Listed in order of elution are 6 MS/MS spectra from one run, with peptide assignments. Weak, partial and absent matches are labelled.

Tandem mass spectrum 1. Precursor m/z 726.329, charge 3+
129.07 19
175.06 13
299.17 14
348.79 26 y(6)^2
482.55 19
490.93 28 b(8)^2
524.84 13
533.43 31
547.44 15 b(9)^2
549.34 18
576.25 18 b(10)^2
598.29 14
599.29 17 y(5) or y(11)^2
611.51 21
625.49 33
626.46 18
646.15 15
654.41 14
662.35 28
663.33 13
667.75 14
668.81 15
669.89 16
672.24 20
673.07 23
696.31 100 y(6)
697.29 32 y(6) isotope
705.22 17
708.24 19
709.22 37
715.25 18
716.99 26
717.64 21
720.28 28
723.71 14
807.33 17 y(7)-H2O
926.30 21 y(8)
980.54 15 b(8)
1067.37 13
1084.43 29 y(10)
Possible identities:
#1 EKVHENENIGTTEPGEHQE | very likely, 85%
Monoisotopic mass: 2175.9669 Da
Intensity explained: 36%
Cleavages seen: 5 of 18
Protein: SPARC-like protein 1 (SPARCL1, Q14515)
Protein positions: 388-406
Measured neutral mass: 2175.965 Da
Order not fixed by the main ion series: E1-N8, T12-E13, P14-E19

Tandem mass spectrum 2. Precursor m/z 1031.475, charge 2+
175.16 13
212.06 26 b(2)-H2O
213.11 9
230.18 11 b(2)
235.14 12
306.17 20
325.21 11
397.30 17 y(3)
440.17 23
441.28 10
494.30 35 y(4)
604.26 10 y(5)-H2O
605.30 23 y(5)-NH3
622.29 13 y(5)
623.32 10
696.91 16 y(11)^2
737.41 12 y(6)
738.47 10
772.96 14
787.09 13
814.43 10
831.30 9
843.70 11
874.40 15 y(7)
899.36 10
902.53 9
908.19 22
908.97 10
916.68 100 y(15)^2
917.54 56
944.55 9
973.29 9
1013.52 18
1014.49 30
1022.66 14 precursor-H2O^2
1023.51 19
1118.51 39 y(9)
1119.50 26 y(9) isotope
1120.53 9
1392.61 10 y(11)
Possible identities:
#1 TQPN[Deamidated]LDNC[Carbamidomethyl]PFHDQPHLK | toss-up, 50%
#2 TQPNLDN[Deamidated]C[Carbamidomethyl]PFHDQPHLK | long shot, 10%
Measured neutral mass: 2060.935 Da

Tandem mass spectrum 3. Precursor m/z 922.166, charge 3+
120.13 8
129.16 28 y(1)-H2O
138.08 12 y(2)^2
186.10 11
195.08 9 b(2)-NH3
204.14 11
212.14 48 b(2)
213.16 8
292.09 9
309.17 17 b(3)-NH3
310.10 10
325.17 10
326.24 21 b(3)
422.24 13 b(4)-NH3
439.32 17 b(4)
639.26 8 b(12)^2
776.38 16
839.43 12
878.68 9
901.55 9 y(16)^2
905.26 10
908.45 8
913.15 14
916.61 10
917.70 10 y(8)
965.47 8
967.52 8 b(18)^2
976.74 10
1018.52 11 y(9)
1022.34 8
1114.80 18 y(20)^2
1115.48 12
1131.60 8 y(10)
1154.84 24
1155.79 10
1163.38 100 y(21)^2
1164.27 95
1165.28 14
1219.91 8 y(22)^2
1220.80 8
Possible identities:
#1 NPNLPPETVDSLKNILTSNNIDVKK at M+1 | likely, 80%
#2 NPNLPPETVDSLKN[Deamidated]ILTSNNIDVKK | long shot, 10%
Protein: Apolipoprotein D (APOD, P05090)
Protein positions: 152-176
Measured neutral mass: 2763.476 Da (M+1 peak)

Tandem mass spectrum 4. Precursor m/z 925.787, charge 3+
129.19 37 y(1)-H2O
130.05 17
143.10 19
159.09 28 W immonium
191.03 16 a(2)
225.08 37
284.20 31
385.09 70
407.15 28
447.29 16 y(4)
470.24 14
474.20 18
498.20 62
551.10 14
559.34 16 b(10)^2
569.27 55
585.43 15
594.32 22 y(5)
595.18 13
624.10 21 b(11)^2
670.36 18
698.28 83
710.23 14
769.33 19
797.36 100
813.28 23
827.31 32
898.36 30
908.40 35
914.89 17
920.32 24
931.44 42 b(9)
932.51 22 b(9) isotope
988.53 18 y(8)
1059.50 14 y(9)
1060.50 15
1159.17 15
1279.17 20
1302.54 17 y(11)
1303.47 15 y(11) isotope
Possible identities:
#1 SMGGKEDLIWELLN[Deamidated]QAQEHFGKDK at M+1 | toss-up, 60%
#2 SMGGKEDLIWELLNQ[Deamidated]AQEHFGKDK at M+1 | long shot, 25%
Protein: Serotransferrin (TF, P02787)
Protein positions: 274-297
Measured neutral mass: 2774.339 Da (M+1 peak)

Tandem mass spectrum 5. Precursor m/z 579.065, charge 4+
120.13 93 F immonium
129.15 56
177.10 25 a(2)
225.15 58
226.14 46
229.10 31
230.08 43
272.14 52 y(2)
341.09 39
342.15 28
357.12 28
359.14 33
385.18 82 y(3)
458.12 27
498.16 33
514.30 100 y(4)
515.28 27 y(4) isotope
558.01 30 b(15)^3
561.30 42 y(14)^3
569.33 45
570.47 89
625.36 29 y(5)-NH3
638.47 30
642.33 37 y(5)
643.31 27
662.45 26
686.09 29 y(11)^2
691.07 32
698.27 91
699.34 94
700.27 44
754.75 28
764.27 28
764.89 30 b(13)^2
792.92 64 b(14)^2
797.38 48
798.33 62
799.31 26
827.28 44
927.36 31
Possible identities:
#1 GFSPKDVLVRWLQ[Deamidated]GSQELPR | long shot, 35%
Measured neutral mass: 2312.231 Da

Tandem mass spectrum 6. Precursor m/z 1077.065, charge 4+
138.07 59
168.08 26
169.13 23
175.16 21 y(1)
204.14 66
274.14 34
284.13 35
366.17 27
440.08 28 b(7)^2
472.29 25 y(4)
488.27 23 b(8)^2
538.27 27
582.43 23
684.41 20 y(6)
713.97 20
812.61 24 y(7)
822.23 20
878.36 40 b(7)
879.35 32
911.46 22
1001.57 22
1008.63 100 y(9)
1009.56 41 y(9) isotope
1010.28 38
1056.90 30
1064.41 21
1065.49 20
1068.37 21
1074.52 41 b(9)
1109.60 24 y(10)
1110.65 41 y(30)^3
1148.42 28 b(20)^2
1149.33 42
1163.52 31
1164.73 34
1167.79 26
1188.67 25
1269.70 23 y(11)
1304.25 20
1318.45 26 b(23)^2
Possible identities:
#1 TRYEDVNPVLLSGPEAPWRDPELLEGTC[Carbamidomethyl]TPVQLVALIR at M+1 | likely, 75%
#2 TRYEDVNPVLLSGPEAPWR[Deamidated]DPELLEGTC[Carbamidomethyl]TPVQLVALIR | long shot, 5%
Measured neutral mass: 4304.231 Da (M+1 peak)

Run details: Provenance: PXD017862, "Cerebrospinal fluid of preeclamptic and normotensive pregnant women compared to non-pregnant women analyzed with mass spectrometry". The biological material was derived from Homo sapiens. Conditions of this sample: material: cerebrospinal fluid; clinical group: non-pregnant. The proteins had been digested by trypsin. Run on Orbitrap Fusion Lumos, fragmented with HCD. Expect fragment mass errors of up to 0.5 m/z.